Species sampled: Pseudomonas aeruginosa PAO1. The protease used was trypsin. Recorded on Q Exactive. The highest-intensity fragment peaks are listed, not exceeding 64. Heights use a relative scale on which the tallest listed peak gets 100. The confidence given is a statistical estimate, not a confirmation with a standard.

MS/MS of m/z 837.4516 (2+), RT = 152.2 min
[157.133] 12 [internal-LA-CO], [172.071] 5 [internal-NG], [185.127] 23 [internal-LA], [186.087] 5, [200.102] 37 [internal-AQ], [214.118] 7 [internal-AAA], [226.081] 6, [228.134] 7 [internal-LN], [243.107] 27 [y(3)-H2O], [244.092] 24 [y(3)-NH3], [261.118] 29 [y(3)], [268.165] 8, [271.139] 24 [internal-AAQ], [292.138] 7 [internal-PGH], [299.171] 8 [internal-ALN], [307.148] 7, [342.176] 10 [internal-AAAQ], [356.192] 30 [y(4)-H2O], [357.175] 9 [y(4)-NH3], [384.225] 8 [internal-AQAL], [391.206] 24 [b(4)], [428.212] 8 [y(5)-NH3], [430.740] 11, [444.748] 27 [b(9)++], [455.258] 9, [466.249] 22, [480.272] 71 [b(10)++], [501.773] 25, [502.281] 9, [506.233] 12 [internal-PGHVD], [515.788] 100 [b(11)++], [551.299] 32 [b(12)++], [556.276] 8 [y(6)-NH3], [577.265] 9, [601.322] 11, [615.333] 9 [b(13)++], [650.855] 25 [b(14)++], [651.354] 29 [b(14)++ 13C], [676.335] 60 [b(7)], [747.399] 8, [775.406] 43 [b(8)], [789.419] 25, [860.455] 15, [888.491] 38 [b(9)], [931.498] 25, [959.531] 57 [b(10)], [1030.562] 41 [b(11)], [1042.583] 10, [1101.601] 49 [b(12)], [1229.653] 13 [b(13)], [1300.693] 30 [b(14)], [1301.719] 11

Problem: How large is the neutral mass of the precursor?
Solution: Computed: 1672.889 Da. Method: (m/z − 1.00728) × 2.

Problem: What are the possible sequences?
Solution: VPGHVDAVLAAAQALNGA [very high]

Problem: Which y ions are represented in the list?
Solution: y3.

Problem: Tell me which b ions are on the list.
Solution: b4, b7, b8, b9, b10, b11, b12, b13 and b14.